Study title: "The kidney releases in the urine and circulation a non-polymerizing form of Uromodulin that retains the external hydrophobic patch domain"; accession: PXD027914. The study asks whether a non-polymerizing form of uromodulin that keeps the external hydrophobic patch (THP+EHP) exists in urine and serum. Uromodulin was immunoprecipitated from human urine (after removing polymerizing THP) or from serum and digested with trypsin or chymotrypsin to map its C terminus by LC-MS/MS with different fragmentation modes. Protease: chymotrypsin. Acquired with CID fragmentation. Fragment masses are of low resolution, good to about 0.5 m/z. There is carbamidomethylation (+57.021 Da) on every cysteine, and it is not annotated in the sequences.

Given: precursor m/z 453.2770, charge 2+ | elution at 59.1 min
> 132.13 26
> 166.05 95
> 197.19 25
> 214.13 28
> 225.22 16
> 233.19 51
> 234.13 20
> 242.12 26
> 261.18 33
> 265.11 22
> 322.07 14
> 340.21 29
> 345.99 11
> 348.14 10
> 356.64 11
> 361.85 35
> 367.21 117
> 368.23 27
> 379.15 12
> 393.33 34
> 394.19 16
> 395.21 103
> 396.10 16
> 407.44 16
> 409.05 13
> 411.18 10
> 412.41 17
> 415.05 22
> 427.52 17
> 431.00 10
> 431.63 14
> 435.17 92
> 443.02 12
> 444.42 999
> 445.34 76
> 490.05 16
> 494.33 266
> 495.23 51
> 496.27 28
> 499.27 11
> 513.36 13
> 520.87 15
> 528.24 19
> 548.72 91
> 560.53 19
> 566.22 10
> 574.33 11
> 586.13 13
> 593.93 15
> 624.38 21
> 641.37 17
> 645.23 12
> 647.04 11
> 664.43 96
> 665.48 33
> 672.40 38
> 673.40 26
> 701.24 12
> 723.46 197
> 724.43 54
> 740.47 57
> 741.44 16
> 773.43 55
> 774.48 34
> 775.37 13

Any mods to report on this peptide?
Negative.

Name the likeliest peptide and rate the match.
QLGITKVF, probability 99%

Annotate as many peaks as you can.
precursor-H2O(2+) 444.42
y4 494.33
b7-NH3 723.46
b4-NH3 395.21
y6 664.43
y1 166.05
b7 740.47
b7-NH3 iso1 724.43
y3 393.33
y6 iso1 665.48
a2 214.13
b2 242.12
y2 265.11
b6-NH3 624.38
b4-NH3 iso1 396.10
b7 iso1 741.44